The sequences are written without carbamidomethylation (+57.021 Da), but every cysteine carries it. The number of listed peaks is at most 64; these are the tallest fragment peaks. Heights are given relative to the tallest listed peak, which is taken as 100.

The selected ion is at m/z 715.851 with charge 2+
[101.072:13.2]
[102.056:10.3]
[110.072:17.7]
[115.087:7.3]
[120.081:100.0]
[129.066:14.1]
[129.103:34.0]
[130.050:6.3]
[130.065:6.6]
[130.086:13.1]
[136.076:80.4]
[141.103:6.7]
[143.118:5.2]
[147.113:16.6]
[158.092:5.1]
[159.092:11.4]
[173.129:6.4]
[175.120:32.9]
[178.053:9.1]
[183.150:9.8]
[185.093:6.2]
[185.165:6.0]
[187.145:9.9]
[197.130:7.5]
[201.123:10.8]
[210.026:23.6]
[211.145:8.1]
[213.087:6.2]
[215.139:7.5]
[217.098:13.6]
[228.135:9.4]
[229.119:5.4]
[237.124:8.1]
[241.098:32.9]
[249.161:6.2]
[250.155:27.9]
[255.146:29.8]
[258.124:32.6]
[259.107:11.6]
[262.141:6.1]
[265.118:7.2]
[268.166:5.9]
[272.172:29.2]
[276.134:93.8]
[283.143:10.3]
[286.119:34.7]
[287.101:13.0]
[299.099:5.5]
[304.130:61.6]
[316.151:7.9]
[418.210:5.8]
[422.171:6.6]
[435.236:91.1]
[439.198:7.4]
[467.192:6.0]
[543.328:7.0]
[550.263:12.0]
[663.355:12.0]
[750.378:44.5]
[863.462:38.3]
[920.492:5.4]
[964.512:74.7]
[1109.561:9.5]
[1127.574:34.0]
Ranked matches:
* (ac)-NFYTLSIDYPR, almost certain, 99%
Modifications: acetylation on the N-terminus
Formula: C67H95N15O20
Calculated mass: 1429.6878 Da
Matched intensity: 68%
Cleavages seen: 8 of 10
Protein match: Probable inactive ribonuclease-like protein 13 (RNASE13, Q5GAN3)
Species: Homo sapiens
Order taken from the database: N1-F2, S6-I7
Fragment annotation: 120.081 imm(F), 129.066 a1, 136.076 imm(Y), 158.092 y1-NH3, 173.129 internal LS-CO, 175.120 y1, 187.145 internal TL-CO, 197.130 internal TL-H2O, 201.123 internal LS, 215.139 internal TL, 229.119 internal ID, 237.124 internal YT-CO, 255.146 y2-NH3, 265.118 internal YT, 272.172 y2, 276.134 a2, 286.119 b2-H2O, 287.101 b2-NH3, 304.130 b2, 316.151 internal SID, 418.210 y3-NH3, 435.236 y3, 439.198 a3, 467.192 b3, 550.263 y4, 750.378 y6, 863.462 y7, 964.512 y8, 1109.561 y9-H2O, 1127.574 y9

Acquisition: Biological source: Homo sapiens. The sample: material: ejaculated spermatozoa. Proteins were subjected to digestion with trypsin. The spectra were recorded with HCD fragmentation.